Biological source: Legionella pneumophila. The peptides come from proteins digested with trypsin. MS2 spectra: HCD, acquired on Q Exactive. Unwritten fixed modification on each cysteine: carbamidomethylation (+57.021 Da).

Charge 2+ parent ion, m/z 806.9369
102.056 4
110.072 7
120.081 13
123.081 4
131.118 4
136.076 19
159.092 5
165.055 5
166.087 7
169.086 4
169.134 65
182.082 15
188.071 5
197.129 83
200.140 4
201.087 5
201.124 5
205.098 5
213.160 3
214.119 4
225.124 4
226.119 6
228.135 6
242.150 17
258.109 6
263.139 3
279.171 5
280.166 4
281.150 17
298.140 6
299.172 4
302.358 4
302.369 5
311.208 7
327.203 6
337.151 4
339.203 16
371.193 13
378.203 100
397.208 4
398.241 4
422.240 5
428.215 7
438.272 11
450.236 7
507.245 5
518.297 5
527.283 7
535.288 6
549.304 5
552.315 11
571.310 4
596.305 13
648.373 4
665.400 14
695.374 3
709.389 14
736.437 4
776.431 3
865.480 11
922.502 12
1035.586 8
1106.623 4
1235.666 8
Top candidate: IQEPGAIVNIAEPVY [very high, 99%]
PTMs: none | Formula: C74H117N17O23 | Mass error: +5.2 ppm | Protein: HlyD family secretion protein (lpg0658, Q5ZXS3) | Protein's organism: Legionella pneumophila | Observed mass: 1611.859 Da
Marked peaks: 182.08 (y(1) +Y) | 281.15 (y(2) +V) | 378.20 (y(3) +P) | 507.25 (y(4) +E) | 242.15 (b(2) +IQ) | 371.19 (b(3) +E) | 596.31 (b(6) +PGA) | 709.39 (b(7) +I) | 922.50 (b(9) +VN) | 1035.59 (b(10) +I) | 1106.62 (b(11) +A) | 1235.67 (b(12) +E) | 263.14 (y(2)-H2O) | 225.12 (b(2)-NH3) | 450.24 (b(4)-H2O) | 226.12 (internal PGA) | 298.14 (internal AEP) | 299.17 (internal NIA) | 327.20 (internal IVN) | 339.20 (internal PGAI) | 397.21 (internal AEPV) | 398.24 (internal AIVN) | 428.22 (internal NIAE) | 438.27 (internal PGAIV) | 552.32 (internal PGAIVN) | 102.06 (imm(E)) | 136.08 (imm(Y))